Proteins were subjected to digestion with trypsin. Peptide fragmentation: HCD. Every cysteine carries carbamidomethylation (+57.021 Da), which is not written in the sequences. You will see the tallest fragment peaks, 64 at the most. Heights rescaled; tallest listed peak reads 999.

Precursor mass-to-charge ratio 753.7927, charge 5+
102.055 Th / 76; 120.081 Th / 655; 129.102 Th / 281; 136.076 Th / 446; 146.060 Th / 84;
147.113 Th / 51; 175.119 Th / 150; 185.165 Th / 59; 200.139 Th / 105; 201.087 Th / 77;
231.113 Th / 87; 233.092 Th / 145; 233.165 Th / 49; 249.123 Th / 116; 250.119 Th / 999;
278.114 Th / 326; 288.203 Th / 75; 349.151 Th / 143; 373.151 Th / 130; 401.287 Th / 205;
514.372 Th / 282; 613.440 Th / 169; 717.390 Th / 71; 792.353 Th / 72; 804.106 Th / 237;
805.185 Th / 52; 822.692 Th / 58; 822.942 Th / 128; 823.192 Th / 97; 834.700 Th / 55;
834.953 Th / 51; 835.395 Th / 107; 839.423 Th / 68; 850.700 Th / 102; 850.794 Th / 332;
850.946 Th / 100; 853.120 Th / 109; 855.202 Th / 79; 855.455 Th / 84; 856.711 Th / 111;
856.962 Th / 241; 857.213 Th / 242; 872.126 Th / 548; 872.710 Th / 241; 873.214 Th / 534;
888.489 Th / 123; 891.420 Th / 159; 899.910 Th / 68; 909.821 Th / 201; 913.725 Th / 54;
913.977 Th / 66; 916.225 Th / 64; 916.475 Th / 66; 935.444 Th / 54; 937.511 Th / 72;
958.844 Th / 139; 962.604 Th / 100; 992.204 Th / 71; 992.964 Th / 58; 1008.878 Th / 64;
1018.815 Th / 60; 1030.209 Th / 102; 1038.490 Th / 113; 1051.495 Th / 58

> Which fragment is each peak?
immonium E (102.06), immonium F (120.08), immonium Y (136.08), y1 (175.12), internal-AK (200.14), internal-AE (201.09), a2 (250.12), b2 (278.11), y2 (288.20), b3 (349.15), y3 (401.29), y4 (514.37), y5 (613.44), y17+++ (717.39), b7 (792.35), y19+++ (804.11), y20+++ (853.12), y21+++ (872.13), b8 (891.42), y22+++ (909.82), y23+++ (958.84), y8 (962.60), y25+++ (1030.21), b9 (1038.49), b26+++ (1051.50)

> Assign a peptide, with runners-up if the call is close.
1. NYAEAKDVFLGM[+15.9949]FLYEYARRHPDYSVVLLLR: confident

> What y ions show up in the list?
y1, y2, y3, y4, y5, y8, y17, y19, y20, y21, y22, y23 and y25.

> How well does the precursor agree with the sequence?
Calculation gives m/z 753.7910, hence an error of +2.3 ppm.